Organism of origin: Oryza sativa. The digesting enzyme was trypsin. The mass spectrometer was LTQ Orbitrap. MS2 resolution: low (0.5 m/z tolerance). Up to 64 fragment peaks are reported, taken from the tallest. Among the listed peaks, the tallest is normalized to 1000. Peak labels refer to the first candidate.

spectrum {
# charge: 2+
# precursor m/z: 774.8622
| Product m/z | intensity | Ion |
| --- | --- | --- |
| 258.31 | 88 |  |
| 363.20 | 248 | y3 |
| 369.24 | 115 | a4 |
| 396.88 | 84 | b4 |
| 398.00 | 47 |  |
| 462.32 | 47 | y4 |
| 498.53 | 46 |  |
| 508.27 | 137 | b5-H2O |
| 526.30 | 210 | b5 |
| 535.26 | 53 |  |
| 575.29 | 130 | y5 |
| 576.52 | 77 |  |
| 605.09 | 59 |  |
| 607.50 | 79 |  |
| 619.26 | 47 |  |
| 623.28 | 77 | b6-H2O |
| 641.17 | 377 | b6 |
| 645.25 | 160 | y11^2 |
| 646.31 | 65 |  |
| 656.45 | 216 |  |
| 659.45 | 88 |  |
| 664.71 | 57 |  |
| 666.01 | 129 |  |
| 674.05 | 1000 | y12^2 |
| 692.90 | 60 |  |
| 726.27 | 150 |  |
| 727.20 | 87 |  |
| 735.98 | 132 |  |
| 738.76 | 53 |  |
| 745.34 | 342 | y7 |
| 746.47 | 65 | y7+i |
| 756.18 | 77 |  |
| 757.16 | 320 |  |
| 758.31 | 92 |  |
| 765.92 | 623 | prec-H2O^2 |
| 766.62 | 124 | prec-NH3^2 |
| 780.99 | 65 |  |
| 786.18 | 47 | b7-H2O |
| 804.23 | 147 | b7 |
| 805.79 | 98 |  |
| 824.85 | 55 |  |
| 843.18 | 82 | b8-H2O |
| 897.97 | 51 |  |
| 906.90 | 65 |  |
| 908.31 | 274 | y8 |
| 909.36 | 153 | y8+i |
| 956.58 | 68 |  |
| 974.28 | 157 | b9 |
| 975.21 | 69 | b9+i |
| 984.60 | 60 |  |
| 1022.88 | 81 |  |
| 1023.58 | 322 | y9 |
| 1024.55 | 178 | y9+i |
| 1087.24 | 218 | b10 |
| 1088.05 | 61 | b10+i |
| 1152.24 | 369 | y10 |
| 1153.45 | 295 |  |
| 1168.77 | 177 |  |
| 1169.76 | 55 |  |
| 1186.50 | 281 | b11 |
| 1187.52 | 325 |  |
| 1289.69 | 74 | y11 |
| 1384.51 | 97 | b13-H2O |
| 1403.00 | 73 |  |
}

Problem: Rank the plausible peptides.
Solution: SDGHEDYGLLVSEK (0.99)

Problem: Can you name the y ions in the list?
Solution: y3, y4, y5, y7, y8, y9, y10, y11 and y12.

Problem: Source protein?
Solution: Calnexin (OsJ_14665, A3ATH4), residues 88 to 101 (not unique: other genes encoding it, 1).